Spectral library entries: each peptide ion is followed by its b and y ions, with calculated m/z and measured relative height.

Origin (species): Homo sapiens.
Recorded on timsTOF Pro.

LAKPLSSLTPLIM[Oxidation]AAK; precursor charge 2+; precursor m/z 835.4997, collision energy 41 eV
289.187 75 y3
313.223 67 b3
410.276 39 b4
436.222 99 y4
523.360 66 b5
549.307 30 y5
610.392 16 b6
697.424 25 b7
759.443 100 y7
810.508 59 b8
860.491 16 y8
911.556 46 b9
973.575 39 y9
1060.607 43 y10
1147.639 61 y11
1260.723 46 y12
1357.776 73 y13

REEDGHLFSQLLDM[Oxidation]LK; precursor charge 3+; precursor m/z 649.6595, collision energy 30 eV
260.197 20 y2
362.654 84 b6++
407.232 24 y3
419.196 100 b7++
492.730 43 b8++
522.259 25 y4
530.221 49 b4
536.246 29 b9++
587.242 44 b5
600.276 47 b10++
612.339 19 y10++
635.343 40 y5
656.818 70 b11++
680.868 33 y11++
709.379 26 y12++
724.301 34 b6
748.427 29 y6
770.873 21 b13++
837.385 18 b7
844.391 17 b14++
876.486 23 y7
895.935 34 y15++
900.933 29 b15++
963.518 17 y8
984.453 4 b8
1110.586 9 y9
1223.670 23 y10

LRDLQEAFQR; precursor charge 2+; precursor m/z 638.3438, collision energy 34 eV
498.303 84 b4
521.283 64 y4
626.362 72 b5
650.326 38 y5
755.405 87 b6
778.384 74 y6
891.468 34 y7
973.510 51 b8
1006.495 100 y8

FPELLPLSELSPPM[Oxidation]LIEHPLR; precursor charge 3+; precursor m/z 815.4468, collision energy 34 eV
288.203 25 y2
374.171 36 b3
382.724 48 y6++
385.256 33 y3
487.255 34 b4
522.315 22 y4
561.310 20 y9++
600.339 50 b5
609.837 100 y10++
651.357 24 y5
653.353 36 y11++
709.895 20 y12++
764.441 28 y6
810.476 53 b7
817.932 29 y14++
877.525 16 y7
897.508 12 b8
923.001 77 y16++
979.543 35 y17++
1024.561 13 y8
1026.551 17 b9
1030.542 40 b18++
1121.614 30 y9
1139.635 12 b10
1218.666 6 y10
1226.667 33 b11
1305.698 18 y11

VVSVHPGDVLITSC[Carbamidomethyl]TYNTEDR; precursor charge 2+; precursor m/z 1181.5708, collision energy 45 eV
286.176 100 b3
520.236 68 y4
522.303 52 b5
634.279 79 y5
791.405 60 b8
890.473 60 b9
898.390 49 y7
1003.557 17 b10
1116.641 78 b11
1246.500 36 y10

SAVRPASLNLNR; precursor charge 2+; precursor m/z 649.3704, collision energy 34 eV
402.246 30 y3
414.246 100 b4
582.336 28 b6
669.368 30 b7
716.405 63 y6
782.452 67 b8
787.442 35 y7
884.495 34 y8
896.495 63 b9
1123.622 25 b11

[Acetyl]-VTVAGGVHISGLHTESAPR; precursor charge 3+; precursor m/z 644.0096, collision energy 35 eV
243.134 58 b2
272.172 36 y2
342.202 45 b3
343.209 19 y3
382.208 56 b8++
399.199 67 y7++
413.239 39 b4
430.241 43 y4
484.251 53 y9++
527.767 30 y10++
559.283 61 y5
584.309 66 y11++
635.849 49 b13++
652.839 72 y12++
660.331 99 y6
686.373 30 b14++
702.373 25 y13++
730.884 53 y14++
759.395 21 y15++
763.410 15 b8
794.410 25 b16++
794.913 58 y16++
797.390 68 y7
844.447 54 y17++
876.494 43 b9
894.971 100 y18++
910.474 8 y8
967.496 39 y9
1054.528 35 y10
1133.631 39 b12
1167.612 40 y11
1304.671 8 y12